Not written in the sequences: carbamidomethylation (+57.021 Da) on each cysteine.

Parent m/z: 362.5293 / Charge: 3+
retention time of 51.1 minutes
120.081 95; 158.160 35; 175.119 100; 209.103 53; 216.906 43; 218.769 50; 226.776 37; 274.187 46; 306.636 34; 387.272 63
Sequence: AHFDDIIVR (99%)
Elemental formula: C49H76N14O14
Monoisotopic mass: 1084.5665 Da
Precursor error: -0.4 ppm
Intensity explained: 64%
Cleavages seen: 4 of 8
Taxon: Proteus mirabilis
Neutral mass: 1084.566 Da
Explained peaks:
- 175.119: y1
- 120.081: Imm-F
- 387.272: y3
- 209.103: b2
- 274.187: y2

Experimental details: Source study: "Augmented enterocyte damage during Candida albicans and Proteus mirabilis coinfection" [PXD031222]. The study's record names Candida albicans and Proteus mirabilis HI4320. Experimental condition: strain: HI4320; medium: KBM cell culture medium; treatment: none (unconditioned medium); time: 5 h. Proteolysis: trypsin. Spectra were acquired on Q Exactive HF.